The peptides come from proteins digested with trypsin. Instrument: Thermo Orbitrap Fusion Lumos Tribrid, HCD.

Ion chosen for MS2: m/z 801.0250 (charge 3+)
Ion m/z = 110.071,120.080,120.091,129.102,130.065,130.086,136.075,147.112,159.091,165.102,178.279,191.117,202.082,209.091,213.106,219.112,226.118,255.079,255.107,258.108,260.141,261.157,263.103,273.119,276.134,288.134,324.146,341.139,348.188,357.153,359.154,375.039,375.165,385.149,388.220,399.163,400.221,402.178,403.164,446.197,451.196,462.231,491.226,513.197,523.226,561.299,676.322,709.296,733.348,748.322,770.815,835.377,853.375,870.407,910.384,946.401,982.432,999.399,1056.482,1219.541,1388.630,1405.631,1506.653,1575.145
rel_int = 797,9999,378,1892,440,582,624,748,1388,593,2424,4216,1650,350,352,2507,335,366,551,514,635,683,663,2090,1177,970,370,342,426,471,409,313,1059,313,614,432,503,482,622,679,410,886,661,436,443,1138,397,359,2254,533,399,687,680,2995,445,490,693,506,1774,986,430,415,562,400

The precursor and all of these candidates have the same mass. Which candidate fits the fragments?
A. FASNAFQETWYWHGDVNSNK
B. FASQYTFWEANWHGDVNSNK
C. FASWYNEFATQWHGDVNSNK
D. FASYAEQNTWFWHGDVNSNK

Pick A, FASNAFQETWYWHGDVNSNK.

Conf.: confident, 99%
Assignments: 120.080 -> immonium F; 191.117 -> a2; 870.407 -> y8; 219.112 -> b2; 733.348 -> y7; 273.119 -> int(ASN); 129.102 -> y1-H2O; 1056.482 -> y9; 202.082 -> int(SN); 159.091 -> immonium W; 276.134 -> int(FQ); 561.299 -> y5; 1219.541 -> y10; 288.134 -> b3-H2O; 462.231 -> y4; 110.071 -> immonium H; 147.112 -> y1; 982.432 -> y16-H2O++; 261.157 -> y2; 853.375 -> y8-NH3; 491.226 -> b5; 136.075 -> immonium Y; 403.164 -> b4-NH3; 130.086 -> y1-NH3; 1506.653 -> y12; 255.107 -> int(ASN-H2O); 258.108 -> int(QE); 402.178 -> b4-H2O; 348.188 -> y3; 1405.631 -> y11; 451.196 -> int(TWY); 359.154 -> int(QET); 676.322 -> y6; 324.146 -> int(WH)